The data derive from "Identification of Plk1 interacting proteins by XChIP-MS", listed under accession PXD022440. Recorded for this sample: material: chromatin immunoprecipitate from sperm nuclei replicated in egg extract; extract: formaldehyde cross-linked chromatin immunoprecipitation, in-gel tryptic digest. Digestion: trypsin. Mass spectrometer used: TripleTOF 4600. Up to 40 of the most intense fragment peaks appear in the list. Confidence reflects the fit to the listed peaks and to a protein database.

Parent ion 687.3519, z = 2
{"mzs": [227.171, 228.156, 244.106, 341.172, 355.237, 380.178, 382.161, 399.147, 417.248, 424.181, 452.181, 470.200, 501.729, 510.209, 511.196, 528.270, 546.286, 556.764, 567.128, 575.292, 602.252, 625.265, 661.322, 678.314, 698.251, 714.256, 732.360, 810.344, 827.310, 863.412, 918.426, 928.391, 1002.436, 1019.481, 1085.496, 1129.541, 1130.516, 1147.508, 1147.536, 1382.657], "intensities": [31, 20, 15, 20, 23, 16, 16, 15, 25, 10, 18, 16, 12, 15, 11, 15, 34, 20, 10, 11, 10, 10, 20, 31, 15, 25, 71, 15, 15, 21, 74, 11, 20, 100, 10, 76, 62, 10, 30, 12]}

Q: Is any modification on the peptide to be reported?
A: None.

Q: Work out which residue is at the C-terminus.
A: Lysine (K)

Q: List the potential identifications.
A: IIQTGEADENVGK (99%)

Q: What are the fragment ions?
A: b3 355.24, y4 417.25, y10-NH3++ 501.73, y6 661.32, y7 732.36, y9 918.43, y10 1019.48, y11-NH3 1130.52, y11 1147.54

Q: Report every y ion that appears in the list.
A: y4, y6, y7, y9, y10 and y11.

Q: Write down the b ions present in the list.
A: b3.

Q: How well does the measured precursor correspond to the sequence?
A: The calculated value is m/z 687.3490, and the resulting error is +4.2 ppm.

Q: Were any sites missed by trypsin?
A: Zero missed sites.